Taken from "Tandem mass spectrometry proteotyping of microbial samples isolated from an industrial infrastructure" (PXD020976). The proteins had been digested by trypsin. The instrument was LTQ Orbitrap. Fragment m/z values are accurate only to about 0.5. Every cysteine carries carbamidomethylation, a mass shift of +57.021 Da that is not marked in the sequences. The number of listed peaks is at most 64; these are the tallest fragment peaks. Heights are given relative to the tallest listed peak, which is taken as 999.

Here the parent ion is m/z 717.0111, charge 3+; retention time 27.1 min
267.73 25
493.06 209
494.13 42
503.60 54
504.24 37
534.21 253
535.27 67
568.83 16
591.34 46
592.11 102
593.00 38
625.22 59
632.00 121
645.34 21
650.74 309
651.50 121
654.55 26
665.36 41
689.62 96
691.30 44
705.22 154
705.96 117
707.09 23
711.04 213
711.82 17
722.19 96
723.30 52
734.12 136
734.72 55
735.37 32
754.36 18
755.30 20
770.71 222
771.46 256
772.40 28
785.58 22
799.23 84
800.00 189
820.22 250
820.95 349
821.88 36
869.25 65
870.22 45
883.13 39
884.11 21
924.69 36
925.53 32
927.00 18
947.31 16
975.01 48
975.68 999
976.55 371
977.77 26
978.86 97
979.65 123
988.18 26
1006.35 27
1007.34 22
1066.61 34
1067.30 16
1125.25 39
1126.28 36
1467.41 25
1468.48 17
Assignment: QAPNVVYELEHFGMPFDR
Confidence in the match: high, 99%
Close rivals: n/a
Formula: C98H141N25O28S; Theoretical neutral mass: 2148.0099 Da; Share of listed intensity explained: 64%; Bond coverage: 9 of 17; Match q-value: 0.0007; Observed mass: 2148.011 Da; Stretches of unproven order: Q1-A2, P3-V5, E8-E10, P15-R18
Marked peaks:
267.73 25 y4^2
493.06 209 b5-NH3
494.13 42 b5-NH3+i
503.60 54 y8^2
504.24 37 unknown
534.21 253 y4
535.27 67 y4+i
568.83 16 unknown
591.34 46 b6-H2O
592.11 102 b6-NH3
593.00 38 b6-NH3+i
625.22 59 unknown
632.00 121 b11-H2O^2
645.34 21 unknown
650.74 309 y16^3
651.50 121 unknown
654.55 26 unknown
665.36 41 y5
689.62 96 y11^2
691.30 44 unknown
705.22 154 y6-NH3 or b12-H2O^2
705.96 117 unknown
707.09 23 unknown
711.04 213 parent-H2O^3
711.82 17 unknown
722.19 96 y6
723.30 52 y6+i
734.12 136 b13-H2O^2 or b13-NH3^2
734.72 55 unknown
735.37 32 unknown
754.36 18 unknown
755.30 20 unknown
770.71 222 y12^2
771.46 256 unknown
772.40 28 unknown
785.58 22 unknown
799.23 84 b14-H2O^2
800.00 189 unknown
820.22 250 y13^2
820.95 349 unknown
821.88 36 unknown
869.25 65 y7
870.22 45 y7+i
883.13 39 unknown
884.11 21 unknown
924.69 36 unknown
925.53 32 unknown
927.00 18 unknown
947.31 16 unknown
975.01 48 unknown
975.68 999 y16^2
976.55 371 unknown
977.77 26 unknown
978.86 97 b17-H2O^2
979.65 123 b17-NH3^2
988.18 26 unknown
1006.35 27 y8
1007.34 22 y8+i
1066.61 34 unknown
1067.30 16 unknown
1125.25 39 unknown
1126.28 36 unknown
1467.41 25 unknown
1468.48 17 unknown